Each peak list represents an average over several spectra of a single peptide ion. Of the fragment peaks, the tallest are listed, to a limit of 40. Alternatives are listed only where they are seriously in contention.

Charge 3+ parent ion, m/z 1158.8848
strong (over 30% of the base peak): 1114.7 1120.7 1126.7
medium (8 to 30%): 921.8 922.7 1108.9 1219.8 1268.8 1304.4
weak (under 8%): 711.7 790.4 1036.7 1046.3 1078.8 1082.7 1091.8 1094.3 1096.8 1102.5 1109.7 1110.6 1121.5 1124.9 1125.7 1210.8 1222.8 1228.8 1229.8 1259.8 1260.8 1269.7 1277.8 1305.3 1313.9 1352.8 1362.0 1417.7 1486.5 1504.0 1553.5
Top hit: ELKS[Phospho]SQDYMNNELTYGAHNYDPIPVVLKR
Conf.: 45%
Runners-up: ELKSS[Phospho]QDYMNNELTYGAHNYDPIPVVLKR (prob. 35%); ELKSSQDYMNNELT[Phospho]YGAHNYDPIPVVLKR (prob. 5%)
Same sequence; the site is what is uncertain.
Taxon: Plasmodium falciparum
Explained peaks, assuming the first: 921.8 y8, 922.7 y8 isotope, 1036.7 y9, 1126.7 p-H3PO4³⁺, 1219.8 b20²⁺, 1222.8 y21²⁺, 1228.8 b21-H3PO4²⁺, 1268.8 b21-H2O²⁺, 1304.4 y22²⁺, 1313.9 y11, 1362.0 y23²⁺

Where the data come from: Biological source: Plasmodium falciparum. Peptides were fragmented with CID. Fragment tolerance: 0.5 m/z.